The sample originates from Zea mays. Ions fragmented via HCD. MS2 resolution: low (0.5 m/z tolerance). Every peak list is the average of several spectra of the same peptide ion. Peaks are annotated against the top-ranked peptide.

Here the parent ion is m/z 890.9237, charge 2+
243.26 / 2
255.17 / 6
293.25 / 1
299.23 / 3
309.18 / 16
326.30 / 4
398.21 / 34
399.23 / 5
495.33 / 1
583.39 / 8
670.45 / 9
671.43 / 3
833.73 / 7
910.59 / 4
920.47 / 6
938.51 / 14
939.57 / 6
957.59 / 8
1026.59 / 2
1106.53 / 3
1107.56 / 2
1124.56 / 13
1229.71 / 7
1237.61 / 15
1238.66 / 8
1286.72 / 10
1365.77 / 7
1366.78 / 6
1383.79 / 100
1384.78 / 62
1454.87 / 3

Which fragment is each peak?
583.39 y4 | 670.45 y5 | 957.59 y7 | 1229.71 y10 | 1286.72 y11 | 1383.79 y12 | 1454.87 y13 | 833.73 y16²⁺ | 398.21 b5 | 495.33 b6 | 243.26 y2-NH3 | 1026.59 y8-H2O | 1365.77 y12-H2O | 309.18 b4-H2O | 299.23 a4 | 399.23 b5 isotope | 671.43 y5 isotope | 1384.78 y12 isotope

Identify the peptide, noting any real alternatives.
DGPGAPGGQSWTSHWLK
How sure: confident
Competing matches: n/a

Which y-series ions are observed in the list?
y4, y5, y7, y10, y11, y12, y13 and y16.

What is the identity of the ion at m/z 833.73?
The signal at m/z 833.73 is annotated y16²⁺: the last 16 residues (GPGAPGGQSWTSHWLK), charge 2+.

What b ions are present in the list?
b5 and b6.